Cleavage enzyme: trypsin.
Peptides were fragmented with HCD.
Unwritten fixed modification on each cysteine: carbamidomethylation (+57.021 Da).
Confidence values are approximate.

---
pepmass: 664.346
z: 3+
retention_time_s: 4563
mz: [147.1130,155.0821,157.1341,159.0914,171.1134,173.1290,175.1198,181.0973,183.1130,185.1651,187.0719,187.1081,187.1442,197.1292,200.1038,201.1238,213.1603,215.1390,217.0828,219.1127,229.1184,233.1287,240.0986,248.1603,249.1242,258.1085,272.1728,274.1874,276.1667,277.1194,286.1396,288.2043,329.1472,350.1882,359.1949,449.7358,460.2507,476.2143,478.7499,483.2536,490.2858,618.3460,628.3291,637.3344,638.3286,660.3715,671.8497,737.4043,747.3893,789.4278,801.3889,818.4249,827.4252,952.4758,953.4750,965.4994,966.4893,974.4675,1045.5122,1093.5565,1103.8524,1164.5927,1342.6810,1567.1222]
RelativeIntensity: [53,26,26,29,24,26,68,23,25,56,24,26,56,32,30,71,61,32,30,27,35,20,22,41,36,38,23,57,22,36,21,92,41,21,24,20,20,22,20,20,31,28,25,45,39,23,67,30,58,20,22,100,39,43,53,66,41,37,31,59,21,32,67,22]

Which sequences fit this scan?
VSLGEAAAQAGAFAEQLETK (almost certain, 99%)

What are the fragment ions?
y_1 = 147.11 | y_2 = 248.16 | y_4 = 490.29 | y_5 = 618.35 | y_6 = 747.39 | y_7 = 818.42 | y_8 = 965.50 | y_8²⁺ = 483.25 | y_10 = 1093.56 | y_11 = 1164.59 | b_2 = 187.11 | b_7 = 628.33 | b_9 = 827.43 | y_3-H2O = 359.19 | int. AGA = 200.10 | int. GEA-H2O = 240.10 | int. GEA = 258.11 | int. AEQ = 329.15 | int. FAEQ = 476.21